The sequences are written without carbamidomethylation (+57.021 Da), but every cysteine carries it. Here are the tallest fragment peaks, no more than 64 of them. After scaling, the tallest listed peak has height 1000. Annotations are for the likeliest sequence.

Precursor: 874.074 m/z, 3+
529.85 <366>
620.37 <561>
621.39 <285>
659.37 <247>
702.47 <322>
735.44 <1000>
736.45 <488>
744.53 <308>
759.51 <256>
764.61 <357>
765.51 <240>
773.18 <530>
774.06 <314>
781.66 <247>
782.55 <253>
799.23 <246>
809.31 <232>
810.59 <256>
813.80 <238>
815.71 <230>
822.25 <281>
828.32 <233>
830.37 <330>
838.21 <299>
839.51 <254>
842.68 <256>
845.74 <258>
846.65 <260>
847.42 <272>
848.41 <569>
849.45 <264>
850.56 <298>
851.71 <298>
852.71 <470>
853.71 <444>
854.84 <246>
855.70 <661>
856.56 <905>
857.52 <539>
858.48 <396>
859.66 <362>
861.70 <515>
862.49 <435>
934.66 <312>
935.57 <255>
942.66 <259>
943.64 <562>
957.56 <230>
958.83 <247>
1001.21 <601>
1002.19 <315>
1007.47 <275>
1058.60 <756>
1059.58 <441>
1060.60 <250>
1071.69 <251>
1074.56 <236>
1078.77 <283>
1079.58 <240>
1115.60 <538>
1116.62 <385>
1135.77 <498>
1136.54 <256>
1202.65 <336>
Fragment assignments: nothing assigned
Top candidate: no confident match
Measured neutral mass: 2619.200 Da

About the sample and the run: Cleaved with trypsin. For these measurements the instrument was LTQ Orbitrap Velos. MS2 resolution: low (0.5 m/z tolerance).